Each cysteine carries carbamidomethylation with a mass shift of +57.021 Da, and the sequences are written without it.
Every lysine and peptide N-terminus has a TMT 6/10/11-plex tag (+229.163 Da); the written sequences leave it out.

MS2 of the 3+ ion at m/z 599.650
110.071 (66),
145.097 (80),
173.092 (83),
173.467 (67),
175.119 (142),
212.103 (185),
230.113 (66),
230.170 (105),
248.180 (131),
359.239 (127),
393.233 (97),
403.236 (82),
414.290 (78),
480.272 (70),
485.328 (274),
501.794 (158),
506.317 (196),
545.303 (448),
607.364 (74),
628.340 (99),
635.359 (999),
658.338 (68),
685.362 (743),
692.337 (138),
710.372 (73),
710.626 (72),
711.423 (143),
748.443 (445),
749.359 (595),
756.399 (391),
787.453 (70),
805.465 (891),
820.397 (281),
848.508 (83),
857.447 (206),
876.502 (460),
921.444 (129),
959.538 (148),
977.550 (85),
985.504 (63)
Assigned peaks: 145.097: int AT-CO; 173.092: int AT; 175.119: y1; 212.103: int GAT-H2O; 230.113: int GAT; 230.170: intact tag; 359.239: y3; 393.233: b1; 506.317: b2; 545.303: y5; 607.364: a3; 628.340: y6-CH4SO; 635.359: b3; 685.362: y7-CH4SO; 692.337: y6; 748.443: b4; 749.359: y7; 756.399: y8-CH4SO; 787.453: b5-H2O; 805.465: b5; 820.397: y8; 848.508: a6; 857.447: y9-CH4SO; 876.502: b6; 921.444: y9; 959.538: b7-H2O; 977.550: b7; 985.504: y11-CH4SO
Interpretation: YLELGATAGM(ox)GEALR
Conf.: very strong, 99%
PTMs: oxidation on M10
Molecular formula: C75[13C]4H130N19[15N]O25S
Explained intensity: 85%
Bonds covered: 12 of 14
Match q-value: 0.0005
Residues whose order the peaks leave open: G11-E12, A13-L14

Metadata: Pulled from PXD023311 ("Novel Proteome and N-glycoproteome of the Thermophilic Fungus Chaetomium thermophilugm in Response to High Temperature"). Sample species: Thermochaetoides thermophila. Protease used: trypsin. MS2 spectra: HCD, acquired on Q Exactive Plus.